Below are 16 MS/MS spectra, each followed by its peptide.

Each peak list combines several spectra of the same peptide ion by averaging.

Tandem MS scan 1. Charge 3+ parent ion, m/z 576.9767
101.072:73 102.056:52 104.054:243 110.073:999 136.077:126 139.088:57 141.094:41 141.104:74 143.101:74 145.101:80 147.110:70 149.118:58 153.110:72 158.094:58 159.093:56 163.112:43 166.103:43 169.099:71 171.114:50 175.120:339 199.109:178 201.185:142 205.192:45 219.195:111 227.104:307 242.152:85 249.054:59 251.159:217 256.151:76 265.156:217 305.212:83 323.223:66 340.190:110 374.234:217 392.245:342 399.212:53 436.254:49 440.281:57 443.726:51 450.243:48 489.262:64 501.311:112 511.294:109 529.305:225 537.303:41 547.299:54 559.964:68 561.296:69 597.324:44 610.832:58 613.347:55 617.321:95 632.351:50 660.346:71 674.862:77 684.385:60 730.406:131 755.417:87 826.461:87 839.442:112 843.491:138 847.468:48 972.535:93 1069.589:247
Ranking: {"[+304.2054]-SHMPEILQWQR": 0.99}
Formula: C70[13C]7H121N22[15N]O20S
Calculated monoisotopic mass: 1727.9084 Da
Share of listed intensity explained: 64%
Bonds covered: 9 of 10
Order not shown by the fragments: W9-Q10
Interpreted peaks:
101.072  immonium Q
102.056  immonium E
104.054  immonium M
110.073  immonium H
158.094  y(1)-NH3
159.093  immonium W
175.120  y(1)
199.109  internal-PE-CO
227.104  internal-PE
242.152  internal-LQ
256.151  b(2)-H2O^2
265.156  b(2)^2
305.212  tag ion
340.190  internal-PEI
392.245  b(1)
443.726  b(5)^2
489.262  y(3)
501.311  a(2)
511.294  b(2)-H2O
529.305  b(2)
617.321  y(4)
632.351  a(3)
660.346  b(3)
730.406  y(5)
826.461  y(6)-NH3
843.491  y(6)
972.535  y(7)
1069.589  y(8)

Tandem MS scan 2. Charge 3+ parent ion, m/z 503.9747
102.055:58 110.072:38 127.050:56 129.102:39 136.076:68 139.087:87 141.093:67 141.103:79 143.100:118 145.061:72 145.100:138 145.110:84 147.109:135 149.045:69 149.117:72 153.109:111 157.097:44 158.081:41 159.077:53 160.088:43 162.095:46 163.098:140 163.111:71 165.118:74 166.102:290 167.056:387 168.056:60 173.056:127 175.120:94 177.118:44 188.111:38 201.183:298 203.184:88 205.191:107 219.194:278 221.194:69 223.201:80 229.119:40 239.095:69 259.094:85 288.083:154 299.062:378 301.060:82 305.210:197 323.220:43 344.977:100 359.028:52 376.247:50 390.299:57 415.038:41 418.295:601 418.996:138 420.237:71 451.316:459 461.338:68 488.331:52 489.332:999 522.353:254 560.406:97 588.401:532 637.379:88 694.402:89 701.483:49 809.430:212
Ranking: {"[+304.2054]-LAVLN[+0.9840]GDAK[+304.2054]": 0.99}
Formula: C53[13C]14H116N16[15N]2O20
Calculated monoisotopic mass: 1508.9024 Da
Share of listed intensity explained: 44%
Bonds covered: 8 of 8
Order not shown by the fragments: none
Interpreted peaks:
288.083  internal-N[+0.9840]GD
305.210  tag ion
390.299  a(1)
418.295  b(1)
451.316  y(1)
461.338  a(2)
489.332  b(2)
522.353  y(2)
560.406  a(3)
588.401  b(3)
637.379  y(3)
694.402  y(4)
701.483  b(4)
809.430  y(5)

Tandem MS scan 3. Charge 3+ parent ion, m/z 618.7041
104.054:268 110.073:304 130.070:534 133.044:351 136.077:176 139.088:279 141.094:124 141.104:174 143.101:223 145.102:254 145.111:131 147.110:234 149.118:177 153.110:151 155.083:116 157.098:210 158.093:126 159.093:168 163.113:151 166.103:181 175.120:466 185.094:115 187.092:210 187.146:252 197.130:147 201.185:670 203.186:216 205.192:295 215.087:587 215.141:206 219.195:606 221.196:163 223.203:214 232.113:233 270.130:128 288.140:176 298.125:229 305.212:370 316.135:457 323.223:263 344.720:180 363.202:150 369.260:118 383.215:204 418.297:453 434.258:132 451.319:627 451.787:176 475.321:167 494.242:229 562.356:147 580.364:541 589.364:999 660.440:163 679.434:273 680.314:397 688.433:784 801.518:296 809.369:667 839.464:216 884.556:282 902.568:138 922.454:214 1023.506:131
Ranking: {"[+304.2054]-LGNVITLC[+57.0215]VEK[+304.2054]": 0.99}
Formula: C68[13C]14H144N20[15N]2O23S
Calculated monoisotopic mass: 1853.0906 Da
Share of listed intensity explained: 32%
Bonds covered: 10 of 10
Order not shown by the fragments: none
Interpreted peaks:
133.044  immonium C(cam)
305.212  tag ion
418.297  b(1)
451.319  y(1)
475.321  b(2)
562.356  y(2)-H2O
580.364  y(2)
589.364  b(3)
660.440  a(4)
679.434  y(3)
688.433  b(4)
801.518  b(5)
839.464  y(4)
884.556  b(6)-H2O
902.568  b(6)

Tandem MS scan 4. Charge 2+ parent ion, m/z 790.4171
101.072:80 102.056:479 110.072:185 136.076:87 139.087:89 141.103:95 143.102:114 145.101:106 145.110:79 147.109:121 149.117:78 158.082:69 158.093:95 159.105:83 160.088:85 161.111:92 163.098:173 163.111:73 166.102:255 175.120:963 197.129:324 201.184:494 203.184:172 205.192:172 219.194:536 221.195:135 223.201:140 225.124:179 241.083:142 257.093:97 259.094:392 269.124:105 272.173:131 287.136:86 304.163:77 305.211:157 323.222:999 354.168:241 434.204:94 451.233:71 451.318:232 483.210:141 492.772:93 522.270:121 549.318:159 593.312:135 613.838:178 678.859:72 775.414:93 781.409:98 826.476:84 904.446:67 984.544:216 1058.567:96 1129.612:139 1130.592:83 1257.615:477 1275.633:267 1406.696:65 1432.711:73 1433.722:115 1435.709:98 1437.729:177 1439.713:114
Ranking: {"[+304.2054]-Q[-17.0265]IEEISAAFER": 0.99}
Formula: C63[13C]7H110N17[15N]O23
Calculated monoisotopic mass: 1578.8196 Da
Share of listed intensity explained: 23%
Bonds covered: 5 of 10
Order not shown by the fragments: Q1-S6
Interpreted peaks:
102.056  immonium E
158.093  y(1)-NH3
175.120  y(1)
287.136  y(2)-NH3
304.163  y(2)
305.211  tag ion
434.204  y(3)-NH3
451.233  y(3)
522.270  y(4)
593.312  y(5)
775.414  y(7)-H2O
781.409  p-H2O^2
1058.567  b(7)
1129.612  b(8)

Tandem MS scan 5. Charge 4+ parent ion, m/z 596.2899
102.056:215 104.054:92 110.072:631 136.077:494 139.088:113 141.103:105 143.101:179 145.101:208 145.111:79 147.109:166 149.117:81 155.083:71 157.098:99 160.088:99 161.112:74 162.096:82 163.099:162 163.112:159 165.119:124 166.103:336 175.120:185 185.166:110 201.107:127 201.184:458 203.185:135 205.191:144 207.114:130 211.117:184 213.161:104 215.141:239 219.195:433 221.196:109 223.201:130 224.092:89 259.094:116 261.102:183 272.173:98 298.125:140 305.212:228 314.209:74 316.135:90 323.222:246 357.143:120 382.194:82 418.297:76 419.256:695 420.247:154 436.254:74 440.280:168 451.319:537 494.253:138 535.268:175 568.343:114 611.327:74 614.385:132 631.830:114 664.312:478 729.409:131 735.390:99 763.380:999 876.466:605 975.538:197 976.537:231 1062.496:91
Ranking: {"[+304.2054]-NPGSDASEPMSFEDYK[+304.2054]": 0.90}
Formula: C89[13C]14H156N24[15N]2O36S
Calculated monoisotopic mass: 2381.1307 Da
Share of listed intensity explained: 21%
Bonds covered: 5 of 15
Order not shown by the fragments: P2-E8, P9-E13
Interpreted peaks:
102.056  immonium E
104.054  immonium M
136.077  immonium Y
305.212  tag ion
419.256  b(1)
451.319  y(1)
494.253  y(5)-H2O^2
614.385  y(2)
729.409  y(3)
1062.496  b(8)

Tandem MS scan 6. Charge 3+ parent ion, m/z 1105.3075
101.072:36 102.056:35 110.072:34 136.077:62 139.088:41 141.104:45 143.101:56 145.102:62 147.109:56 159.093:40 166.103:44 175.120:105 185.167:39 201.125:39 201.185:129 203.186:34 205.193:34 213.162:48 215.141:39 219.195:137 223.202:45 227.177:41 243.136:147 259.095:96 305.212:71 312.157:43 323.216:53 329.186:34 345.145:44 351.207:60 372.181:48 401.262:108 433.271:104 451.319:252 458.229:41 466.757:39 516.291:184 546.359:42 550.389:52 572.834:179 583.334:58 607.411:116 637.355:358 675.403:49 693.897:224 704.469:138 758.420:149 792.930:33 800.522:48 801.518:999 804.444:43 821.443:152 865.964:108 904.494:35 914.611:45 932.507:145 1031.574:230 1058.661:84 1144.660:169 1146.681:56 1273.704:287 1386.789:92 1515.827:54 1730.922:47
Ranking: {"[+304.2054]-QLEEQVLEIESGAILVISGSLPPGVK[+304.2054]": 0.99}
Formula: C135[13C]14H253N35[15N]2O46
Calculated monoisotopic mass: 3312.9006 Da
Share of listed intensity explained: 59%
Bonds covered: 18 of 25
Order not shown by the fragments: S11-A13, I14-S18, G19-S20
Interpreted peaks:
101.072  immonium Q
102.056  immonium E
185.167  internal-VL-CO
201.125  internal-IS
213.162  internal-VL
215.141  internal-LE-CO
227.177  internal-IL
243.136  internal-LE
259.095  internal-EE
305.212  tag ion
329.186  internal-SGAI
345.145  internal-ESGA
351.207  internal-PPGV
372.181  internal-LEE
401.262  y(5)^2
433.271  b(1)
451.319  y(1)
546.359  b(2)
550.389  y(2)
607.411  y(3)
675.403  b(3)
704.469  y(4)
801.518  y(5)
804.444  b(4)
914.611  y(6)
932.507  b(5)
1031.574  b(6)
1058.661  y(8)
1144.660  b(7)
1273.704  b(8)
1386.789  b(9)
1515.827  b(10)
1730.922  b(13)

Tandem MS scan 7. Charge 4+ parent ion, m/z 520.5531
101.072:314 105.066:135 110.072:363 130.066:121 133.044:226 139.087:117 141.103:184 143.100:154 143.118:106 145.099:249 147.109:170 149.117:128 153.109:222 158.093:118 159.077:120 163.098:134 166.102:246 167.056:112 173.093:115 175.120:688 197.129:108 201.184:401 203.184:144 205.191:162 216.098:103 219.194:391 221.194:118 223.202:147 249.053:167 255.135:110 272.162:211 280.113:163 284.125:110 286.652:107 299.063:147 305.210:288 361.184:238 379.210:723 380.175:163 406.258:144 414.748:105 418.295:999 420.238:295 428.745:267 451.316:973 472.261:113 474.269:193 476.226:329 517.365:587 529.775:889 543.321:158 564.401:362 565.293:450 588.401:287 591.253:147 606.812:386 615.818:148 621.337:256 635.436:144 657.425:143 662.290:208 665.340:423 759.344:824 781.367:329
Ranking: {"[+304.2054]-THVDVSDATLTALK[+304.2054]": 0.99}
Formula: C77[13C]14H155N23[15N]2O29
Calculated monoisotopic mass: 2078.1833 Da
Share of listed intensity explained: 33%
Bonds covered: 11 of 13
Order not shown by the fragments: V3-D4, L10-T11
Interpreted peaks:
110.072  immonium H
272.162  b(2)^2
305.210  tag ion
379.210  b(4)^2
406.258  b(1)
428.745  b(5)^2
451.316  y(1)
472.261  b(6)^2
529.775  b(7)^2
543.321  b(2)
564.401  y(2)
565.293  b(8)^2
606.812  b(9)-H2O^2
615.818  b(9)^2
635.436  y(3)

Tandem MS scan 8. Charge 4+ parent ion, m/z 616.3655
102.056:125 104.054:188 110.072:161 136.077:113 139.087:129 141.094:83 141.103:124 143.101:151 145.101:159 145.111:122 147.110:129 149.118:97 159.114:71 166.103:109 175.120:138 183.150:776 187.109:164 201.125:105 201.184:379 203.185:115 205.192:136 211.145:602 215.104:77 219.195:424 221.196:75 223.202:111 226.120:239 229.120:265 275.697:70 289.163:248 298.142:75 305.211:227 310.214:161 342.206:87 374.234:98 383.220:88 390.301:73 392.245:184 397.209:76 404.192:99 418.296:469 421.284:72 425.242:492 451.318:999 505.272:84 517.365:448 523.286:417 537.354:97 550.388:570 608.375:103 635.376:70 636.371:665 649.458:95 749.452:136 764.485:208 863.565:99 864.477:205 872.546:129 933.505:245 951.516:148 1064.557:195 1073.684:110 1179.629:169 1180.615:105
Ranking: {"[+304.2054]-SMLLDSVEPLPLVDVVK[+304.2054]": 0.99}
Formula: C98[13C]14H192N24[15N]2O32S
Calculated monoisotopic mass: 2461.4327 Da
Share of listed intensity explained: 47%
Bonds covered: 13 of 16
Order not shown by the fragments: V7-E8, P9-L10, P11-L12
Interpreted peaks:
102.056  immonium E
104.054  immonium M
275.697  y(2)^2
305.211  tag ion
310.214  internal-PLV
342.206  internal-LLD
374.234  y(4)-NH3^2
392.245  b(1)
421.284  internal-PLPL
425.242  internal-PLVD
451.318  y(1)
505.272  b(2)-H2O
523.286  b(2)
537.354  y(7)^2
550.388  y(2)
608.375  a(3)
635.376  internal-PLPLVD
636.371  b(3)
649.458  y(3)
749.452  b(4)
764.485  y(4)
863.565  y(5)
864.477  b(5)
933.505  b(6)-H2O
951.516  b(6)
1073.684  y(7)
1179.629  b(8)
1180.615  b(8) 13C

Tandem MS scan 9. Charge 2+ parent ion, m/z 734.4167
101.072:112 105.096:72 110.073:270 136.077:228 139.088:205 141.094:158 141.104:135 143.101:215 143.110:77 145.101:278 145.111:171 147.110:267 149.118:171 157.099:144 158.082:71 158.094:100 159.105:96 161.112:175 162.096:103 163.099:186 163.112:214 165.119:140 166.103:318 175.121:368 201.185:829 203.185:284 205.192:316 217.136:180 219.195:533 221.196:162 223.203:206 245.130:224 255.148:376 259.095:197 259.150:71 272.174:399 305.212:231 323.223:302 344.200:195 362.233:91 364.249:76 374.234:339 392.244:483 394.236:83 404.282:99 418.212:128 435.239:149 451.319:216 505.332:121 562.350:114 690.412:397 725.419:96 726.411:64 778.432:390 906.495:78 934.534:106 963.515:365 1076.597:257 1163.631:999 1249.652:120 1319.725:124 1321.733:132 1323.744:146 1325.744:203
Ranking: {"[+304.2054]-SIGQPFVYPR": 0.99}
Formula: C62[13C]7H106N17[15N]O17
Calculated monoisotopic mass: 1466.8189 Da
Share of listed intensity explained: 34%
Bonds covered: 8 of 9
Order not shown by the fragments: P5-F6
Interpreted peaks:
101.072  immonium Q
136.077  immonium Y
158.094  y(1)-NH3
175.121  y(1)
255.148  y(2)-NH3
272.174  y(2)
305.212  tag ion
344.200  internal-PFV
364.249  a(1)
392.244  b(1)
418.212  y(3)-NH3
435.239  y(3)
505.332  b(2)
562.350  b(3)
690.412  b(4)
725.419  p-H2O^2
778.432  y(6)
906.495  y(7)
934.534  b(6)
963.515  y(8)
1076.597  y(9)

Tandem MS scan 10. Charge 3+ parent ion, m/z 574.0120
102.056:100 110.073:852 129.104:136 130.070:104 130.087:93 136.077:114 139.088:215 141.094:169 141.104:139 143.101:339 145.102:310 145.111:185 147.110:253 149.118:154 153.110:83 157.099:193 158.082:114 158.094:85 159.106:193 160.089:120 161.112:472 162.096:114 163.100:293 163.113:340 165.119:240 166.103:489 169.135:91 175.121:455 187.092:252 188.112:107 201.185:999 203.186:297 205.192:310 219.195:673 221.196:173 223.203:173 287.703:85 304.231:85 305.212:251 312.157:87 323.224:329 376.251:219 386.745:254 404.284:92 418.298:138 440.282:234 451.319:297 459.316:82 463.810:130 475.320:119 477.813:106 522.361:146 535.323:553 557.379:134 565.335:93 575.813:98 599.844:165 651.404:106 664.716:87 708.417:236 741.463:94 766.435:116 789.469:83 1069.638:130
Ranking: {"[+304.2054]-LRPSPVDEAK[+304.2054]": 0.90}
Formula: C62[13C]14H130N20[15N]2O22
Calculated monoisotopic mass: 1719.0140 Da
Share of listed intensity explained: 17%
Bonds covered: 6 of 9
Order not shown by the fragments: P3-V6
Interpreted peaks:
102.056  immonium E
287.703  b(2)^2
305.212  tag ion
418.298  b(1)
451.319  y(1)
477.813  b(6)^2
522.361  y(2)
535.323  b(7)^2
557.379  b(2)-NH3
599.844  b(8)^2
651.404  y(3)
741.463  b(4)-NH3
766.435  y(4)
1069.638  b(7)

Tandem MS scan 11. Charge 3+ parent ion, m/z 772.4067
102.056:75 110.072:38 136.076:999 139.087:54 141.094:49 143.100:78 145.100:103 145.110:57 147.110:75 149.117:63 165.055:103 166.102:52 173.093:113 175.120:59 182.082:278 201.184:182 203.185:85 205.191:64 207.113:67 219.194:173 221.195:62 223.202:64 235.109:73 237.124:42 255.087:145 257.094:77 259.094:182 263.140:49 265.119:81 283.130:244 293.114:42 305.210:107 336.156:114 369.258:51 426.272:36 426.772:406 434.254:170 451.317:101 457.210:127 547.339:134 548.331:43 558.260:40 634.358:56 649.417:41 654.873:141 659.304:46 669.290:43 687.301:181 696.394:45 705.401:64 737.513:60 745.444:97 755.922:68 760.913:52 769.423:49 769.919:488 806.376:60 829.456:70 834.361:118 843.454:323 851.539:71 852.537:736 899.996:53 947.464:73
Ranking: {"[+304.2054]-K[+304.2054]DPPFDTEFIYATY": 0.99}
Formula: C96[13C]14H159N21[15N]2O31
Calculated monoisotopic mass: 2314.1983 Da
Share of listed intensity explained: 62%
Bonds covered: 9 of 13
Order not shown by the fragments: P3-D6, Y11-A12
Interpreted peaks:
102.056  immonium E
136.076  immonium Y
145.100  internal-AT-CO
173.093  internal-AT
182.082  y(1)
207.113  internal-YA-CO
235.109  internal-YA
265.119  y(2)-H2O
283.130  y(2)
305.210  tag ion
336.156  y(3)-H2O
369.258  b(1)^2
426.772  b(2)^2
457.210  internal-DPPF
558.260  internal-PPFDT
654.873  b(6)^2
687.301  internal-PPFDTE
696.394  b(7)-H2O^2
705.401  b(7)^2
737.513  b(1)
760.913  b(8)-H2O^2
769.919  b(8)^2
843.454  b(9)^2
852.537  b(2)
899.996  b(10)^2

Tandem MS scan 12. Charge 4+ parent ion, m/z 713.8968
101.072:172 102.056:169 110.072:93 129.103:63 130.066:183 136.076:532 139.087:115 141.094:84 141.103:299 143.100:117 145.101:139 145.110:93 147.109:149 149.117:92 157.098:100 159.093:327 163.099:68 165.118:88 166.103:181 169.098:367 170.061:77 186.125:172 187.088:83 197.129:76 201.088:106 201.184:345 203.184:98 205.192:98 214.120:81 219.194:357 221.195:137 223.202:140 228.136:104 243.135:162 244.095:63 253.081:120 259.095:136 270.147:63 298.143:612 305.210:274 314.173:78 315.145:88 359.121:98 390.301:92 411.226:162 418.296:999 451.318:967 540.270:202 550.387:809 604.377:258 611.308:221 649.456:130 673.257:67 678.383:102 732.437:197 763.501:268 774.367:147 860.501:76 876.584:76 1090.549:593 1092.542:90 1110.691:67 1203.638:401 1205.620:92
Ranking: {"[+304.2054]-IWQQDDLPAELEAYINVVK[+304.2054]": 0.99}
Formula: C117[13C]14H206N30[15N]2O38
Calculated monoisotopic mass: 2851.5581 Da
Share of listed intensity explained: 71%
Bonds covered: 12 of 18
Order not shown by the fragments: P8-E12, A13-Y14
Interpreted peaks:
101.072  immonium Q
102.056  immonium E
136.076  immonium Y
141.103  internal-PA-CO
159.093  immonium W
169.098  internal-PA
186.125  internal-NV-CO
201.088  internal-AE
214.120  internal-NV
228.136  internal-IN
243.135  internal-EL
244.095  internal-QD
298.143  internal-PAE
305.210  tag ion
314.173  internal-AEL
315.145  internal-WQ
359.121  internal-QDD
390.301  a(1)
411.226  internal-LPAE
418.296  b(1)
451.318  y(1)
540.270  internal-PAELE
550.387  y(2)
604.377  b(2)
611.308  internal-PAELEA
649.456  y(3)
732.437  b(3)
763.501  y(4)
860.501  b(4)
876.584  y(5)
1090.549  b(6)
1110.691  y(7)
1203.638  b(7)

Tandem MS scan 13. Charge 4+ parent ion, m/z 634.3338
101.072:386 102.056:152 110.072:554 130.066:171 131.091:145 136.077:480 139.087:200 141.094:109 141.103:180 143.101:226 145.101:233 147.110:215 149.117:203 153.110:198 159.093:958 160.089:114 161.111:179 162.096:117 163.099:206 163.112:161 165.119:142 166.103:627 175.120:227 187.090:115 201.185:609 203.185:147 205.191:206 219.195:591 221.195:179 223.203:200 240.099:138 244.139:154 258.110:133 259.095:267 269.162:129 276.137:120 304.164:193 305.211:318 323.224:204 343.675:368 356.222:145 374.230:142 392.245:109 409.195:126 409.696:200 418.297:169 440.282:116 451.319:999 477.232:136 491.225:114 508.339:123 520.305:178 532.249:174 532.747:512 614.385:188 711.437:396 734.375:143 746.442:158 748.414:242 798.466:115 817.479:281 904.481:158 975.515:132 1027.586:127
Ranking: {"[+304.2054]-SQLDAWQEAFQQSPYK[+304.2054]": 0.90}
Formula: C101[13C]14H172N28[15N]2O34
Calculated monoisotopic mass: 2533.3063 Da
Share of listed intensity explained: 31%
Bonds covered: 7 of 15
Order not shown by the fragments: L3-D4, A5-Q12
Interpreted peaks:
101.072  immonium Q
102.056  immonium E
136.077  immonium Y
159.093  immonium W
305.211  tag ion
356.222  y(3)^2
392.245  b(1)
451.319  y(1)
491.225  internal-FQQS
520.305  b(2)
614.385  y(2)
711.437  y(3)
748.414  b(4)
798.466  y(4)

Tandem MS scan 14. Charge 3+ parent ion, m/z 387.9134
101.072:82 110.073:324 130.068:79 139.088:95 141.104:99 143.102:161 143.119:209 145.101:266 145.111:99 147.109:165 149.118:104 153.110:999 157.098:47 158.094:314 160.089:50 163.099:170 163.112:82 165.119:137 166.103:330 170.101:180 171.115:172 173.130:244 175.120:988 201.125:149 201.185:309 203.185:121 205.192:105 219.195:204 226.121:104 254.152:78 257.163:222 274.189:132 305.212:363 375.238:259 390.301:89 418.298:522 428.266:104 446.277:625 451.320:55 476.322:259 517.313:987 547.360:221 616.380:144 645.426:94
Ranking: {"[+304.2054]-LGAVAATVR": 0.99}
Formula: C44[13C]7H92N15[15N]O14
Calculated monoisotopic mass: 1160.7184 Da
Share of listed intensity explained: 53%
Bonds covered: 7 of 8
Order not shown by the fragments: G2-A3
Interpreted peaks:
143.119  internal-AV-CO
158.094  y(1)-NH3
171.115  internal-AV
173.130  internal-TV-CO
175.120  y(1)
201.125  internal-TV
257.163  y(2)-NH3
274.189  y(2)
305.212  tag ion
375.238  y(3)
390.301  a(1)
418.298  b(1)
428.266  y(4)-H2O
446.277  y(4)
517.313  y(5)
616.380  y(6)
645.426  b(4)

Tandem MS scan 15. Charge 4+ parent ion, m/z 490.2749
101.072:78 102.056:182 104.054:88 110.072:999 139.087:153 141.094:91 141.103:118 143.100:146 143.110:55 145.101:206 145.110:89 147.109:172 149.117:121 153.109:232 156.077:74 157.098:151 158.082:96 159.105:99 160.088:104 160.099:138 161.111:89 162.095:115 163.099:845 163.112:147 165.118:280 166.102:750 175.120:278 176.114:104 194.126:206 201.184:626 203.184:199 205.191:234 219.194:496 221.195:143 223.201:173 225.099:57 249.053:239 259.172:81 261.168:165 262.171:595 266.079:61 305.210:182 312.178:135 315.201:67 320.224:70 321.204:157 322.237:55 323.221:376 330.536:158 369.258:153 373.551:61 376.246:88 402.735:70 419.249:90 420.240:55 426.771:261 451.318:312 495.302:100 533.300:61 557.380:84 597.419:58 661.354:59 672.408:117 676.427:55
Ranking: {"[+304.2054]-K[+304.2054]N[+0.9840]HEEEMK[+304.2054]": 0.99}
Formula: C63[13C]21H140N21[15N]3O26S
Calculated monoisotopic mass: 1957.0707 Da
Share of listed intensity explained: 21%
Bonds covered: 5 of 7
Order not shown by the fragments: E5-M7
Interpreted peaks:
102.056  immonium E
104.054  immonium M
110.072  immonium H
305.210  tag ion
330.536  b(3)^3
369.258  b(1)^2
373.551  b(4)^3
426.771  b(2)^2
451.318  y(1)
495.302  b(3)^2

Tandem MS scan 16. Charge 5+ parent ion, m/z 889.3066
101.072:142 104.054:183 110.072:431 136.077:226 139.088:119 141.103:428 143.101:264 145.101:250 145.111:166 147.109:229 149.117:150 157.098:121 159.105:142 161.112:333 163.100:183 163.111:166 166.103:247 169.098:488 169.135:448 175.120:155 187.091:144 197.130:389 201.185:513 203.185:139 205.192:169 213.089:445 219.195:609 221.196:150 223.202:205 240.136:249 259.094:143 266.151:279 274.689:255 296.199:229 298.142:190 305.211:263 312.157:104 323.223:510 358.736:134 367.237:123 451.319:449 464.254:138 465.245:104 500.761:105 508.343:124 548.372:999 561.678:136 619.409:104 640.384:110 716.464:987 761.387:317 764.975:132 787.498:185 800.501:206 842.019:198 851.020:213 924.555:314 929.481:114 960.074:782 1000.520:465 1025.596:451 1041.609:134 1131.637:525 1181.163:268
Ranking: {"[+304.2054]-K[+304.2054]RPEQPALATFAMPDVPPAPTPAEPAAPVVAPAPK[+304.2054]": 0.90}
Formula: C183[13C]21H329N50[15N]3O54S
Calculated monoisotopic mass: 4441.4964 Da
Share of listed intensity explained: 47%
Bonds covered: 13 of 34
Order not shown by the fragments: K1-L8, P14-D15, P17-V30
Interpreted peaks:
101.072  immonium Q
104.054  immonium M
240.136  internal-PAA
266.151  internal-PPA
274.689  y(2)^2
296.199  internal-PVV
298.142  internal-PAE
305.211  tag ion
312.157  internal-PDV
358.736  y(4)^2
367.237  internal-APVV
451.319  y(1)
464.254  internal-PPAPT
548.372  y(2)
619.409  y(3)
640.384  b(12)^3
716.464  y(4)
764.975  b(8)^2
787.498  y(5)
800.501  b(9)^2
842.019  b(10)-H2O^2
851.020  b(10)^2
924.555  b(11)^2
960.074  b(12)^2
1025.596  b(13)^2
1041.609  y(19)^2
1131.637  b(15)^2
1181.163  b(16)^2

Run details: Sample organism: Escherichia coli. The spectra were recorded with HCD fragmentation.